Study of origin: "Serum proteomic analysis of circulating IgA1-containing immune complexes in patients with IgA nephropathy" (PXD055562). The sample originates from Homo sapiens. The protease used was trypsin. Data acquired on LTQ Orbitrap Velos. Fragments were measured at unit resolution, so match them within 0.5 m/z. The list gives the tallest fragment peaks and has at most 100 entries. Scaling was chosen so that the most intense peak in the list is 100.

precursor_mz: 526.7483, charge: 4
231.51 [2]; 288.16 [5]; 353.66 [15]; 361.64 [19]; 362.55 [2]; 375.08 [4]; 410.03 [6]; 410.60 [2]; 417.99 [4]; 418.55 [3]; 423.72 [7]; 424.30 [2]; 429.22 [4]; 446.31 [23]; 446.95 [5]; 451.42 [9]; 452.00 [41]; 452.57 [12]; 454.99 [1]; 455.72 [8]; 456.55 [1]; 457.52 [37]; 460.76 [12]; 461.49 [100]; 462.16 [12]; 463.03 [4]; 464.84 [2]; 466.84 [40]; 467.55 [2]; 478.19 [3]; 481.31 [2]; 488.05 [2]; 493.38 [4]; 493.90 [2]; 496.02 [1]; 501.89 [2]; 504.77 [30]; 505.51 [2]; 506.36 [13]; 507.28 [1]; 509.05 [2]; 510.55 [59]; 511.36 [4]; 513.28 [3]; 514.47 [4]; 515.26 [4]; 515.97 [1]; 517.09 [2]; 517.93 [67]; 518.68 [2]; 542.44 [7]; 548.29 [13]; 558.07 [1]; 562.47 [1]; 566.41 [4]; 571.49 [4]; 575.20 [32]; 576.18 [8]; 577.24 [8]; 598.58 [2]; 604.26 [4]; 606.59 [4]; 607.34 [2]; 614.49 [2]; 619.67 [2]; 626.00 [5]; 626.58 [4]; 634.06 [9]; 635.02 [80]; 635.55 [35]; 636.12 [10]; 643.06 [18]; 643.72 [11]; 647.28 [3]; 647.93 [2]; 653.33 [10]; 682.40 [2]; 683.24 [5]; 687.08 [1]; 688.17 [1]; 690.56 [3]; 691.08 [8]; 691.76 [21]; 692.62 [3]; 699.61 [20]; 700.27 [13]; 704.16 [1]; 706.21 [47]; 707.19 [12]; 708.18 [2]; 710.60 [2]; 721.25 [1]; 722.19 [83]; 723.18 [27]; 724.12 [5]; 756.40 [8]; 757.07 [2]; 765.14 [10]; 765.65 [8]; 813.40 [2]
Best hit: DDKHEQDM(+15.99)VNGIMLSVEK (55%); or DDKHEQDMVNGIM(+15.99)LSVEK (45%)
Localization is not certain.
Source protein: Apolipoprotein B-100 (APOB, P04114) | Species: Homo sapiens | Precursor neutral mass: 2102.964 Da
Ion assignments (best match): 375.08 -> y3 +VEK; 462.16 -> y4 +S; 575.20 -> y5 +L; 706.21 -> y6 +M; 353.66 -> y6++; 643.06 -> b11++; 699.61 -> b12++ +I; 466.84 -> b12+++; 765.14 -> b13++ +M; 510.55 -> b13+++; 653.33 -> b17+++; 463.03 -> y4 isotope; 576.18 -> y5 isotope; 707.19 -> y6 isotope